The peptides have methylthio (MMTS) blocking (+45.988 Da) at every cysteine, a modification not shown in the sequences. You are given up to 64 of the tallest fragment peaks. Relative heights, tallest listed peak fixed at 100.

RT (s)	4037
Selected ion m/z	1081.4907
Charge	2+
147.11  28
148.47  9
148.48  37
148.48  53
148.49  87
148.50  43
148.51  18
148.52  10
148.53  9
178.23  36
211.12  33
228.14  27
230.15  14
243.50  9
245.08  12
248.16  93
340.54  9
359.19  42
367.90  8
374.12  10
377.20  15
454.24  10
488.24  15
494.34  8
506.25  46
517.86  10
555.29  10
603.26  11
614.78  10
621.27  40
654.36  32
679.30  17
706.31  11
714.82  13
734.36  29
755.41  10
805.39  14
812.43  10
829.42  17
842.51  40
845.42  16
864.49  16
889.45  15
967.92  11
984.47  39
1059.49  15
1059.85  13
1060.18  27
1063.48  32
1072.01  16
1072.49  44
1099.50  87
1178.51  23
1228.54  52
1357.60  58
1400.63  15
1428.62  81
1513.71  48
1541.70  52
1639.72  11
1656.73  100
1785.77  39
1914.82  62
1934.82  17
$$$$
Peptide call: ARPETVTNDDEEALDEETK (prob. 99%)
Calculated monoisotopic mass: 2160.9659 Da; Mass error: +0.5 ppm; Intensity explained: 71%; Organism: Mus musculus; Peptide ends: one end was not made by the enzyme; Order taken from the database: A1-R2, P3-E4, N8-D9
Fragment matches:
- 147.11: y1
- 211.12: b2-NH3
- 228.14: b2
- 230.15: y2-H2O
- 245.08: int. DE
- 248.16: y2
- 359.19: y3-H2O
- 374.12: int. DEE
- 377.20: y3
- 454.24: b4
- 488.24: y4-H2O
- 506.25: y4
- 555.29: b5
- 603.26: y5-H2O
- 614.78: b11++
- 621.27: y5
- 654.36: b6
- 679.30: b12++
- 706.31: b13-NH3++
- 714.82: b13++
- 734.36: y6
- 755.41: b7
- 805.39: y7
- 967.92: y17++
- 984.47: b9
- 1063.48: y9
- 1072.49: p-H2O++
- 1099.50: b10
- 1178.51: y10
- 1228.54: b11
- 1357.60: b12
- 1400.63: a13
- 1428.62: b13
- 1513.71: a14
- 1541.70: b14
- 1639.72: b15-NH3
- 1656.73: b15
- 1785.77: b16
- 1914.82: b17
- 1934.82: y17

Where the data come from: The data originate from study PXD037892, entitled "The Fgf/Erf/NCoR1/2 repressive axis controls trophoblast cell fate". The sample derives from Mus musculus. Sample details: strain: TSGFP trophoblast stem cell line; material: trophoblast stem cells; genotype: Tbl1x-3xFlag overexpression; treatment: PD0325901; dose: 3 µM; extract: anti-FLAG co-immunoprecipitation of nuclear extract, on-bead digest; method: Orbitrap Fusion Lumos. Digest: trypsin. The method of fragmentation was HCD.